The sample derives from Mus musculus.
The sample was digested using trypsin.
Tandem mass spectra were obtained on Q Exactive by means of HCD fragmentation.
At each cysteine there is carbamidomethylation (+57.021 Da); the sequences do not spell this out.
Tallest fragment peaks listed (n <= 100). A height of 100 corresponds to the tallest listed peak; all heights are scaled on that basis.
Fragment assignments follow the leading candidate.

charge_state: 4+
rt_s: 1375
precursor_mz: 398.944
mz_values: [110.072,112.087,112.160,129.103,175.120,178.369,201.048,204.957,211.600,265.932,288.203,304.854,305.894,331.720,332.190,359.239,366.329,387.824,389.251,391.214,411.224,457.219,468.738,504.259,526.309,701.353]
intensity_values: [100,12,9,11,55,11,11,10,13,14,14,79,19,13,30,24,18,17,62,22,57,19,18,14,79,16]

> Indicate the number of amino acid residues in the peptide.
14 residues long.

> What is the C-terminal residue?
It is arginine (R).

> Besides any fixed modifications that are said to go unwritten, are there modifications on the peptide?
No, there is none to report.

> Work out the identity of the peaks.
y1 +R = 175.120 | y2 +L = 288.203 | y3 +T = 389.251 | y4 +H = 526.309 | y5^2 +H = 332.190 | y7^2 +SA = 411.224 | y8^2 +D = 468.738 | y9^2 +A = 504.259 | b4 = 457.219 | Imm-H = 110.072 | Imm-R-NH3 = 112.087

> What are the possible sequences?
GNREEADSAHHTLR
Confidence: 99%

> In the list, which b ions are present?
b4.

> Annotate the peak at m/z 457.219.
The peak at m/z 457.219 is the ion b4, which here means the first 4 residues (GNRE), charge 1+.

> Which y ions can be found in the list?
y1, y2, y3, y4, y5, y7, y8 and y9.

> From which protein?
Caspase recruitment domain-containing protein 11 (Card11, Q8CIS0), residues 858 to 871.